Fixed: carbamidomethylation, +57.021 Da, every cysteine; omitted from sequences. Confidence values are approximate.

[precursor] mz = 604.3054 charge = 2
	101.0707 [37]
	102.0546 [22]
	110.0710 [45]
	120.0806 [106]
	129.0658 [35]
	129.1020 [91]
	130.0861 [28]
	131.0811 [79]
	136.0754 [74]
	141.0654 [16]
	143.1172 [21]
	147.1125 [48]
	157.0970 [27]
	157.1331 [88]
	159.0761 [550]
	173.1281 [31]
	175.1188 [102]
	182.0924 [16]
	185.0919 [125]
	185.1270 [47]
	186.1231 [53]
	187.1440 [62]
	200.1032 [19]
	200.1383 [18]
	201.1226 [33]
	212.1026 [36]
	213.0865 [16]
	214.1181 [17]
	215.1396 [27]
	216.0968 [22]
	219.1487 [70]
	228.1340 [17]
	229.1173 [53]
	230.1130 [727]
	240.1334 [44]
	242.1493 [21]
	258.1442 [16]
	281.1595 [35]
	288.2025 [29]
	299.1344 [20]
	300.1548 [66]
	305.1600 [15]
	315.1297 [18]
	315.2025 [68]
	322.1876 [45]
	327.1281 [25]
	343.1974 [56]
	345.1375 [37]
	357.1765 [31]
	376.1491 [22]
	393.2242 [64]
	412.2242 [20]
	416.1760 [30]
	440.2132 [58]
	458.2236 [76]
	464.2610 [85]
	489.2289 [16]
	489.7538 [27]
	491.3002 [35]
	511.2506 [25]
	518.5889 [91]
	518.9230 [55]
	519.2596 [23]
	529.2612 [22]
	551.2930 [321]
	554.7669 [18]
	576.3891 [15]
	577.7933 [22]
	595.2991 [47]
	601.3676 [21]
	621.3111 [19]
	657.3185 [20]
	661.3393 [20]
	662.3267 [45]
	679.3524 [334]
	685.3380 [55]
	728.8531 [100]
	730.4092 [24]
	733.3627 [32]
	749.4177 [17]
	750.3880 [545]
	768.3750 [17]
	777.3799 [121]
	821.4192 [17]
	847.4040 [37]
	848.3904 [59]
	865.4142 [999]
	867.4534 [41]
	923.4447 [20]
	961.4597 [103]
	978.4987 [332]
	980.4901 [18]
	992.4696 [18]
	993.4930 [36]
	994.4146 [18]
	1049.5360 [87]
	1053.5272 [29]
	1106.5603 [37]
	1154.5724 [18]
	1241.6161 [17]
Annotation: y1 +R = 175.1188; y2 +F = 322.1876; y3 +A = 393.2242; y4 +A = 464.2610; y5 +S = 551.2930; y6 +Q = 679.3524; y7 +A = 750.3880; y8 +D = 865.4142; y9 +L = 978.4987; y9^2 = 489.7538; y10 +A = 1049.5360; y11 +G = 1106.5603; b2 +TG = 159.0761; b3 +A = 230.1130; b4 +L = 343.1974; b5 +D = 458.2236; b6 +A = 529.2612; b7 +Q = 657.3185; y2-17 = 305.1600; y6-18 = 661.3393; y6-17 = 662.3267; y7-17 = 733.3627; y8-18 = 847.4040; y8-17 = 848.3904; b2-18 = 141.0654; b3-18 = 212.1026; b5-18 = 440.2132; b6-18 = 511.2506; a2 = 131.0811; a4 = 315.2025; p-18^2 = 595.2991; int GA = 129.0658; int AL-28 = 157.1331; int AL = 185.1270; int AQ = 200.1032; int LD-28 = 201.1226; int QS = 216.0968; int LD = 229.1173; int GAL = 242.1493; int ALD = 300.1548; int DAQ = 315.1297; int GALD = 357.1765; Imm-Q = 101.0707; Imm-F = 120.0806
ID: TGALDAQSAAFR, 0.99
Calculated monoisotopic mass: 1206.5993 Da
Precursor error: -2.5 ppm
Cleavages seen: 11 of 11
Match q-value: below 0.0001
Observed mass: 1206.596 Da
Looks chimeric with: ASVPSGASTGEHEALELR, charge 3, m/z 604.30; its peaks: b3 = 258.1442; y2 = 288.2025; y5 = 601.3676; y6 = 730.4092; y9 = 1053.5272; y10 = 1154.5724; y11 = 1241.6161

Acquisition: Digestion was done with trypsin. The peptide ions were fragmented by HCD; the mass spectrometer was Orbitrap Exploris 480.